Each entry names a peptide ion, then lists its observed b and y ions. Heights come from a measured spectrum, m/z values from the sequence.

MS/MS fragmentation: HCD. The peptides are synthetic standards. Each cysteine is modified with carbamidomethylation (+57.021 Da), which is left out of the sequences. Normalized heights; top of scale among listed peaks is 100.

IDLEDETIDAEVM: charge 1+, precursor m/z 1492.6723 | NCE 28
Peak: 229.118, Intensity: 13 [b2]
Peak: 342.202, Intensity: 11 [b3]
Peak: 471.245, Intensity: 26 [b4]
Peak: 586.272, Intensity: 38 [b5]
Peak: 715.314, Intensity: 38 [b6]
Peak: 816.362, Intensity: 100 [b7]
Peak: 929.446, Intensity: 39 [b8]
Peak: 1044.473, Intensity: 61 [b9]
Peak: 1115.510, Intensity: 34 [b10]
Peak: 1244.553, Intensity: 33 [b11]

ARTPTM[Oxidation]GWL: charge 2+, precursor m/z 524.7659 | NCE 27
Peak: 132.102, Intensity: 29 [y1]
Peak: 228.146, Intensity: 10 [b2]
Peak: 318.181, Intensity: 12 [y2]
Peak: 329.193, Intensity: 9 [b3]
Peak: 337.668, Intensity: 3 [b6²⁺]
Peak: 366.179, Intensity: 16 [b7²⁺]
Peak: 375.203, Intensity: 5 [y3]
Peak: 459.219, Intensity: 58 [b8²⁺]
Peak: 489.247, Intensity: 2 [y8²⁺]
Peak: 522.238, Intensity: 2 [y4]
Peak: 527.294, Intensity: 15 [b5]
Peak: 674.329, Intensity: 59 [b6]
Peak: 720.339, Intensity: 3 [y6]
Peak: 731.350, Intensity: 100 [b7]
Peak: 821.386, Intensity: 6 [y7]
Peak: 917.430, Intensity: 53 [b8]

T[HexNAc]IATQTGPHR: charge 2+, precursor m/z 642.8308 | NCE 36
Peak: 175.119, Intensity: 26 [y1]
Peak: 398.707, Intensity: 3 [y7²⁺]
Peak: 409.231, Intensity: 11 [y3]
Peak: 434.225, Intensity: 12 [y8²⁺]
Peak: 466.252, Intensity: 21 [y4]
Peak: 567.300, Intensity: 31 [y5]
Peak: 695.358, Intensity: 24 [y6]
Peak: 796.406, Intensity: 35 [y7]
Peak: 867.443, Intensity: 100 [y8]
Peak: 973.484, Intensity: 25 [b8]
Peak: 980.527, Intensity: 4 [y9]

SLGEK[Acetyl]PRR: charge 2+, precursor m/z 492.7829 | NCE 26
Peak: 175.119, Intensity: 37 [y1]
Peak: 201.123, Intensity: 23 [b2]
Peak: 258.145, Intensity: 10 [b3]
Peak: 299.693, Intensity: 100 [y4²⁺]
Peak: 364.214, Intensity: 2 [y5²⁺]
Peak: 387.187, Intensity: 7 [b4]
Peak: 392.725, Intensity: 35 [y6²⁺]
Peak: 428.273, Intensity: 21 [y3]
Peak: 449.267, Intensity: 9 [y7²⁺]
Peak: 557.293, Intensity: 7 [b5]
Peak: 598.378, Intensity: 7 [y4]
Peak: 784.442, Intensity: 18 [y6]
Peak: 810.447, Intensity: 30 [b7]

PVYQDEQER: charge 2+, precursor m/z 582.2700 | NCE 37
Peak: 175.119, Intensity: 20 [y1]
Peak: 197.128, Intensity: 41 [b2]
Peak: 304.162, Intensity: 3 [y2]
Peak: 360.192, Intensity: 4 [b3]
Peak: 432.220, Intensity: 10 [y3]
Peak: 488.250, Intensity: 1 [b4]
Peak: 561.263, Intensity: 31 [y4]
Peak: 676.290, Intensity: 26 [y5]
Peak: 804.348, Intensity: 24 [y6]
Peak: 967.412, Intensity: 100 [y7]
Peak: 1066.480, Intensity: 26 [y8]

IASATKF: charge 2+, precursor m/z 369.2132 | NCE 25
Peak: 166.086, Intensity: 7 [y1]
Peak: 185.128, Intensity: 42 [b2]
Peak: 272.160, Intensity: 3 [b3]
Peak: 277.153, Intensity: 2 [y5²⁺]
Peak: 294.181, Intensity: 7 [y2]
Peak: 312.671, Intensity: 1 [y6²⁺]
Peak: 395.229, Intensity: 6 [y3]
Peak: 466.266, Intensity: 6 [y4]
Peak: 553.298, Intensity: 100 [y5]
Peak: 624.335, Intensity: 67 [y6]

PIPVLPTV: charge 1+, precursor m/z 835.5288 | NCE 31
Peak: 211.144, Intensity: 35 [b2]
Peak: 219.134, Intensity: 6 [y2]
Peak: 308.197, Intensity: 18 [b3]
Peak: 316.187, Intensity: 100 [y3]
Peak: 407.265, Intensity: 69 [b4]
Peak: 429.271, Intensity: 29 [y4]
Peak: 520.349, Intensity: 51 [b5]
Peak: 617.402, Intensity: 3 [b6]
Peak: 625.392, Intensity: 50 [y6]
Peak: 738.476, Intensity: 3 [y7]

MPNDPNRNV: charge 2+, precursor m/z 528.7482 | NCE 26
Peak: 229.101, Intensity: 7 [b2]
Peak: 232.129, Intensity: 2 [y2]
Peak: 300.167, Intensity: 2 [y5²⁺]
Peak: 343.143, Intensity: 4 [b3]
Peak: 413.187, Intensity: 4 [b7²⁺]
Peak: 414.702, Intensity: 2 [y7²⁺]
Peak: 458.170, Intensity: 26 [b4]
Peak: 463.228, Intensity: 100 [y8²⁺]
Peak: 470.209, Intensity: 5 [b8²⁺]
Peak: 502.273, Intensity: 2 [y4]
Peak: 599.326, Intensity: 55 [y5]
Peak: 714.353, Intensity: 12 [y6]
Peak: 825.367, Intensity: 2 [b7]
Peak: 828.396, Intensity: 28 [y7]
Peak: 925.449, Intensity: 30 [y8]

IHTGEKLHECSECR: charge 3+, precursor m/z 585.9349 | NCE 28
Peak: 251.150, Intensity: 33 [b2]
Peak: 335.150, Intensity: 4 [y2]
Peak: 352.198, Intensity: 4 [b3]
Peak: 458.754, Intensity: 2 [b8²⁺]
Peak: 489.182, Intensity: 4 [y7²⁺]
Peak: 523.275, Intensity: 2 [b9²⁺]
Peak: 545.724, Intensity: 1 [y8²⁺]
Peak: 551.224, Intensity: 2 [y4]
Peak: 609.771, Intensity: 3 [y9²⁺]
Peak: 666.357, Intensity: 1 [b6]
Peak: 674.293, Intensity: 1 [y10²⁺]
Peak: 702.803, Intensity: 17 [y11²⁺]
Peak: 753.327, Intensity: 100 [y12²⁺]
Peak: 821.857, Intensity: 5 [y13²⁺]
Peak: 840.297, Intensity: 8 [y6]
Peak: 977.356, Intensity: 5 [y7]
Peak: 1090.440, Intensity: 2 [y8]